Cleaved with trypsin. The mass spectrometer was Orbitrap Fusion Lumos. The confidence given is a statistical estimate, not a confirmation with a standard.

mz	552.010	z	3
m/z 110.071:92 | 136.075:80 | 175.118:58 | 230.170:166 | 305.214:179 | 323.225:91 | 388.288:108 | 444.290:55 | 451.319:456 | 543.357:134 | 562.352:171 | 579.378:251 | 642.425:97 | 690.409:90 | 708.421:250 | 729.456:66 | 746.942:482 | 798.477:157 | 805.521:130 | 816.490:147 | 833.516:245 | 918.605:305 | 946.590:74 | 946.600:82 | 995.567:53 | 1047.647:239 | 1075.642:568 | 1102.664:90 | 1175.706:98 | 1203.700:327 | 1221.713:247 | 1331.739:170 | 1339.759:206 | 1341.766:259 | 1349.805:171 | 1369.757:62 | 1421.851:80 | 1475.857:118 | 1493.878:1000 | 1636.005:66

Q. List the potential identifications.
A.
1. [+304.2071]-RVVSSIEQK[+304.2071] (0.99)

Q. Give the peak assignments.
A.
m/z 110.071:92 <?> | 136.075:80 <?> | 175.118:58 <?> | 230.170:166 <?> | 305.214:179 <cleaved tag> | 323.225:91 <?> | 388.288:108 <?> | 444.290:55 <?> | 451.319:456 <y(1)> | 543.357:134 <b(2)-17> | 562.352:171 <y(2)-17> | 579.378:251 <y(2)> | 642.425:97 <b(3)-17> | 690.409:90 <y(3)-18> | 708.421:250 <y(3)> | 729.456:66 <b(4)-17> | 746.942:482 <?> | 798.477:157 <?> | 805.521:130 <a(5)> | 816.490:147 <b(5)-17> | 833.516:245 <b(5)> | 918.605:305 <a(6)> | 946.590:74 <?> | 946.600:82 <b(6)> | 995.567:53 <y(6)> | 1047.647:239 <a(7)> | 1075.642:568 <b(7)> | 1102.664:90 <?> | 1175.706:98 <a(8)> | 1203.700:327 <b(8)> | 1221.713:247 <?> | 1331.739:170 <?> | 1339.759:206 <?> | 1341.766:259 <?> | 1349.805:171 <?> | 1369.757:62 <?> | 1421.851:80 <?> | 1475.857:118 <?> | 1493.878:1000 <?> | 1636.005:66 <?>

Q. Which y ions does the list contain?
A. y1, y2, y3 and y6.